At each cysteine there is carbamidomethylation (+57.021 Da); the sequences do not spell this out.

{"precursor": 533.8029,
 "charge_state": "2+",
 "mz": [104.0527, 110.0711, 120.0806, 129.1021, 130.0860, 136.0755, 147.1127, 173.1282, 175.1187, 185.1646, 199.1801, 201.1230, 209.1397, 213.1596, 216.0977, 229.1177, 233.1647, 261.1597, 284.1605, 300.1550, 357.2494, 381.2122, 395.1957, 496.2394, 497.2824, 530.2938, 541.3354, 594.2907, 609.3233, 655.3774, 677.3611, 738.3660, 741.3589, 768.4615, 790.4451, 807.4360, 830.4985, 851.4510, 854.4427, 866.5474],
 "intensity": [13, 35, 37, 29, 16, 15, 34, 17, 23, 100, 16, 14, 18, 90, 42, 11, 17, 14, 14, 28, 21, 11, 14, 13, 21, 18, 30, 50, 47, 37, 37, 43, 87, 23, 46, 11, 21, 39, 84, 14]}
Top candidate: VLIFSQMTK (prob. 45%); alternatively VLLFAQM(ox)TK (prob. 35%)
Different peptides fit this precursor.
Neutral mass: 1065.591 Da
Marked peaks (top candidate): 104.05 -> imm. M, 120.08 -> imm. F, 129.10 -> y1-H2O, 130.09 -> y1-NH3, 147.11 -> y1, 185.16 -> a2, 213.16 -> b2, 216.10 -> SQ internal, 233.16 -> IF-CO internal, 261.16 -> IF internal, 594.29 -> y5, 741.36 -> y6, 854.44 -> y7

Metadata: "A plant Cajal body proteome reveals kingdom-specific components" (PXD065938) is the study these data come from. Sample source (organism): Nicotiana benthamiana. Sample details: material: leaf nuclear fractions and isolated Cajal bodies; extract: fluorescence-activated sorted nuclei and particles, crosslink reversed; method: label-free, Orbitrap Exploris 480, top20 HCD; pooled peak list. Proteins were proteolysed with trypsin. Charge deconvolution was applied to those fragments whose charge was readable.